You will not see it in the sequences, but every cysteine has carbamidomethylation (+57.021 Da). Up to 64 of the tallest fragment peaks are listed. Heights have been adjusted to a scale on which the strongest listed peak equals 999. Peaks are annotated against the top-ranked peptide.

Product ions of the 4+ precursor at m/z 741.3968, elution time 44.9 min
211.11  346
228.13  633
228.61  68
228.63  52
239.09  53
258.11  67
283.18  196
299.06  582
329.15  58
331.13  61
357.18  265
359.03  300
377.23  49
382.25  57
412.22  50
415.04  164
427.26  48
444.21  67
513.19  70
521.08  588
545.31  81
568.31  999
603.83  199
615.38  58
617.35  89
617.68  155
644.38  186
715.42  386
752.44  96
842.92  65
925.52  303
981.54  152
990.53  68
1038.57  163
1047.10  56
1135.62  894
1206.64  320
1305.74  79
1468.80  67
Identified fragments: b(2)-17 = 211.11; b(2) = 228.13; internal QE = 258.11; internal PGK = 283.18; internal QEA = 329.15; internal ASDG = 331.13; b(3) = 357.18; internal PGKV = 382.25; internal EPGK = 412.22; internal ALLE = 427.26; internal PGKVY = 545.31; y(11)^2+ = 568.31; y(12)^2+ = 603.83; y(5) = 615.38; y(18)^3+ = 617.35; y(18)^3+ isotope = 617.68; internal PGKVYV = 644.38; y(6) = 752.44; y(18)^2+ = 925.52; y(9) = 981.54; y(10) = 1038.57; y(11) = 1135.62; y(12) = 1206.64; y(13) = 1305.74; y(14) = 1468.80
Candidates, best first: {"VQEASDGALLEPGKVYVAPGGATHLEVVR": "90%"}
Elemental formula: C131H212N36O42
Calculated mass: 2961.5560 Da
Error: +0.7 ppm
Explained intensity: 69%
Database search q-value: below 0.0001
From protein: Protein-glutamate methylesterase/protein-glutamine glutaminase 1 (cheB1, O87717)
Residues: 210-238
Species: Caulobacter vibrioides
Neutral mass: 2961.558 Da
Residues the ladder does not order: V1-Q2, A4-E11, P12-V15, G21-T23, L25-R29

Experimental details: organism=Caulobacter vibrioides. Sample conditions: strain: NA1000 derivative; material: cells; extract: anti-FLAG co-immunoprecipitation after formaldehyde crosslinking. Digestion protease: trypsin. Fragmentation was carried out by HCD, with Q Exactive Plus as the instrument.